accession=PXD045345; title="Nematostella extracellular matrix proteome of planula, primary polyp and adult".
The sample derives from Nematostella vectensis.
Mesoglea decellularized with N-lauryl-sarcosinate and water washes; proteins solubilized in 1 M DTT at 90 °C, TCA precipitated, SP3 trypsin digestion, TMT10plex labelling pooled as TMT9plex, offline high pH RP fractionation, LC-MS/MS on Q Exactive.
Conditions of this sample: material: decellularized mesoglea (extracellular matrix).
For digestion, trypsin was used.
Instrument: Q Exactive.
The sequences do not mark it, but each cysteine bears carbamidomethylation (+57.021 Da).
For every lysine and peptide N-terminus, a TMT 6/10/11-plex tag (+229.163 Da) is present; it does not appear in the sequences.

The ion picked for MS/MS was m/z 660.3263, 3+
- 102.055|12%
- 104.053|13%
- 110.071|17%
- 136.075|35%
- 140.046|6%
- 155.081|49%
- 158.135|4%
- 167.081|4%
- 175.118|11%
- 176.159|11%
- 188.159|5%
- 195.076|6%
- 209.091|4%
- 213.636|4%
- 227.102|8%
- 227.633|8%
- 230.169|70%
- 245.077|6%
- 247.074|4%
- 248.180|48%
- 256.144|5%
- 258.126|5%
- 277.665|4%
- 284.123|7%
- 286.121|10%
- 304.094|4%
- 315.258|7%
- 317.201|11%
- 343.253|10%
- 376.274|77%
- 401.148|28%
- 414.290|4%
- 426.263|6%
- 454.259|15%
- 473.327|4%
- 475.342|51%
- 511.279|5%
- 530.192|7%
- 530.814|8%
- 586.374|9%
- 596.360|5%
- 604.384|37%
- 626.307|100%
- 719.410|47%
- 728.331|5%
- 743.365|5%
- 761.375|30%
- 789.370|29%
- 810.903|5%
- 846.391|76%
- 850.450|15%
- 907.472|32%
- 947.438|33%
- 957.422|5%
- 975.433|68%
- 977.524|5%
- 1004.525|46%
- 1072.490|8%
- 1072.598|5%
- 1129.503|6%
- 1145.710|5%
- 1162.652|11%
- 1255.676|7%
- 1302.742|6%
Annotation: {"376.27": "y1", "475.34": "y2", "604.38": "y3", "719.41": "y4", "850.45": "y5", "907.47": "y6", "1004.53": "y7", "317.20": "b1", "454.26": "b2", "227.63": "b2^2", "511.28": "b3", "256.14": "b3^2", "626.31": "b4", "789.37": "b5", "846.39": "b6", "975.43": "b7", "1072.49": "b8", "1129.50": "b9", "586.37": "y3-H2O", "957.42": "b7-H2O", "426.26": "a2", "761.38": "a5", "947.44": "a7", "155.08": "int. PG", "209.09": "int. EP-H2O", "227.10": "int. EP", "245.08": "int. DE", "247.07": "int. MD", "284.12": "int. GEP", "286.12": "int. PGM", "304.09": "int. GMD", "401.15": "int. PGMD", "530.19": "int. PGMDE", "102.06": "imm. E", "104.05": "imm. M", "110.07": "imm. H", "136.08": "imm. Y", "230.17": "cleaved tag"}
Proposed peptide: SHGDYGEPGMDEVK
How sure: 0.99
PTMs: only the fixed ones
Elemental formula: C79[13C]8H133N19[15N]2O29S
Precursor mass error: +3.2 ppm
Bonds covered: 13 of 13
Protein match: G-protein coupled receptors family 3 profile domain-containing protein (NEMVEDRAFT_v1g198894, A7RLL8)
Peptide ends: one end was not made by the enzyme